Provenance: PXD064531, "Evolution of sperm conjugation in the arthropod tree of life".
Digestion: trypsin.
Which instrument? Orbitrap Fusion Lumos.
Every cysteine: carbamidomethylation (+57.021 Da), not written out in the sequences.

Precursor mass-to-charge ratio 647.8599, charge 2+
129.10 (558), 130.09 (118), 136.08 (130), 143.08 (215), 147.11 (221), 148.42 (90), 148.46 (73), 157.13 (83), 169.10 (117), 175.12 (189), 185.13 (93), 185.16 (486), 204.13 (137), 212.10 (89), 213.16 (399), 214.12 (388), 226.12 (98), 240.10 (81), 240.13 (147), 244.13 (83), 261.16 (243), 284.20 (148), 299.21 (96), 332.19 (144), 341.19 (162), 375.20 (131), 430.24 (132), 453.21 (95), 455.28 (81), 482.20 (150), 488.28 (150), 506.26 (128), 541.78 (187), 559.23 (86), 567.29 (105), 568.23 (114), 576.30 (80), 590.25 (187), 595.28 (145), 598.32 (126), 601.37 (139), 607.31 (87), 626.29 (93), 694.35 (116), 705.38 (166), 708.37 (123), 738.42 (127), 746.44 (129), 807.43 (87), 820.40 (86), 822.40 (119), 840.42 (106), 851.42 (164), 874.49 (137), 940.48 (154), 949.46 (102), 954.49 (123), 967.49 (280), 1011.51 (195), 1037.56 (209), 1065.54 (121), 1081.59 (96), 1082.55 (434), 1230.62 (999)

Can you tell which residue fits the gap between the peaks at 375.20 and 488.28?
The step is 113.08; leucine or isoleucine (L/I) has residue mass 113.08 and matches it.

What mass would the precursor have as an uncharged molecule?
A neutral mass of 1293.705 Da follows from (m/z − 1.00728) × 2.

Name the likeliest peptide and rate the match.
VLAASDHIINNK
Confidence: confident, 99%

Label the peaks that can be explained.
147.11 [y1] | 261.16 [y2] | 375.20 [y3] | 488.28 [y4] | 601.37 [y5] | 738.42 [y6] | 940.48 [y8] | 1011.51 [y9] | 506.26 [y9++] | 1082.55 [y10] | 541.78 [y10++] | 598.32 [y11++] | 213.16 [b2] | 284.20 [b3] | 694.35 [b7] | 807.43 [b8] | 129.10 [y1-H2O] | 130.09 [y1-NH3] | 244.13 [y2-NH3] | 1065.54 [y10-NH3] | 185.16 [a2] | 453.21 [int SDHI]